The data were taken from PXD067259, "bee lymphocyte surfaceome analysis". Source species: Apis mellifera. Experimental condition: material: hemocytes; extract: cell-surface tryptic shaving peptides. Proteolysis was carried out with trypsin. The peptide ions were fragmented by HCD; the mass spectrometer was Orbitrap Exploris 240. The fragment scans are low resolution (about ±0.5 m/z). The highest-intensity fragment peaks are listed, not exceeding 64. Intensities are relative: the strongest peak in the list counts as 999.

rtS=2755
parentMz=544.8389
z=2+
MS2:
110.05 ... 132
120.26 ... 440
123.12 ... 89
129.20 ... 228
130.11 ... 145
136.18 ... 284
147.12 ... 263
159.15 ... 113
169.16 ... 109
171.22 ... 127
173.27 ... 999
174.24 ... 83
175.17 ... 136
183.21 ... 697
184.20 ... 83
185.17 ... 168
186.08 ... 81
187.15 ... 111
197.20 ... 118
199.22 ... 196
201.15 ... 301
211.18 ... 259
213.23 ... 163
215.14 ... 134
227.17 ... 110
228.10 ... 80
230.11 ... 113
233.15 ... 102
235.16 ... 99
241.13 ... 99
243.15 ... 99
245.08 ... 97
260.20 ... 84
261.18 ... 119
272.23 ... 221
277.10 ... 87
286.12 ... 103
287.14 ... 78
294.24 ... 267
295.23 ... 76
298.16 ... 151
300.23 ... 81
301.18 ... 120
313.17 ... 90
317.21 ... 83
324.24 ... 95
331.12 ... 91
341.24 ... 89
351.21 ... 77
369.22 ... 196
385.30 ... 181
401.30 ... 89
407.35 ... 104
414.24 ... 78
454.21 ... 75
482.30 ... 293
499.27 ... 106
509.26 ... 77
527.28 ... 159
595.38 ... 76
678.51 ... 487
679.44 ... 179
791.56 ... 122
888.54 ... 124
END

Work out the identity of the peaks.
  120.26 imm F
  147.12 y1
  173.27 a2
  183.21 b2-H2O
  201.15 b2
  294.24 y2
  298.16 b3
  407.35 y3
  678.51 y6
  679.44 y6 13C
  791.56 y7
  888.54 y8

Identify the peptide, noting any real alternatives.
TVPISALIFK
Certainty: firm, 99%
Also possible: nothing close

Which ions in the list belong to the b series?
b2 and b3.

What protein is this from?
Enoyl-[acyl-carrier-protein] reductase, mitochondrial (LOC411662, A0A7M7R813), residues 285 to 294.

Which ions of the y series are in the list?
y1, y2, y3, y6, y7 and y8.